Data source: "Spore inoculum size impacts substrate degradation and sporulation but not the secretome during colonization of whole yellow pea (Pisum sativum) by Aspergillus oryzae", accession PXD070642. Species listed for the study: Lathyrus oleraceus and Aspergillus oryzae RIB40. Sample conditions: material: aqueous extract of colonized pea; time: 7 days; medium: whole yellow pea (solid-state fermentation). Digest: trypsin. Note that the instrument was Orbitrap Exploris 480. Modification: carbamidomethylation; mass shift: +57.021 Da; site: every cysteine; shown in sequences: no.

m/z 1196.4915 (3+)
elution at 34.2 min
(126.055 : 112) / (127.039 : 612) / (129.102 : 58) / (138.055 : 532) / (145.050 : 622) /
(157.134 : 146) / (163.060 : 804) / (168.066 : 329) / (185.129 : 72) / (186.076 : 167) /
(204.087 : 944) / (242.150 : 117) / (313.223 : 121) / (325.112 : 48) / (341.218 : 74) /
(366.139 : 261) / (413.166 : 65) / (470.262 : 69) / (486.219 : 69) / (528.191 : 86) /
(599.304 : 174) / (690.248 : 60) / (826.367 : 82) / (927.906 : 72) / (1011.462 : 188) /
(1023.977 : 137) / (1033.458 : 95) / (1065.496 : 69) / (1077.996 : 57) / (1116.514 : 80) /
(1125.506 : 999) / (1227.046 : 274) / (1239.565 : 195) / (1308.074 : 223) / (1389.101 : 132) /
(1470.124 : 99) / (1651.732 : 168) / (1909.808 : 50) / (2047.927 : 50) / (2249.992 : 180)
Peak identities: {"y1-18": 129.10, "oxonium HexNAc fragment": 138.06, "a2": 157.13, "oxonium HexNAc-2H2O": 168.07, "b2": 185.13, "oxonium HexNAc-H2O": 186.08, "oxonium HexNAc": 204.09, "b3": 242.15, "a4": 313.22, "b4": 341.22, "oxonium HexHexNAc": 366.14, "internal PEAD": 413.17, "b5": 470.26, "oxonium Hex2HexNAc": 528.19, "b6": 599.30, "b10": 1011.46, "Y0(2+)": 1023.98, "Y1(2+)": 1125.51, "Y2(2+)": 1227.05, "Y3(2+)": 1308.07, "Y4(2+)": 1389.10, "Y5(2+)": 1470.12}
Candidate peptides:
1. AIGVEEPEADPTYYHNN[Glycan:HexNAc2Hex7]K	90%
Modifications: an N-glycan of composition HexNAc2Hex7 on N17
Chemical formula: C148H227N25O77
Bond coverage: 6 of 17
Protein: Catalase B (catB, Q877A8)
Species: Aspergillus oryzae
Neutral mass: 3586.453 Da
Stretches of unproven order: A1-I2, P7-D10, P11-K18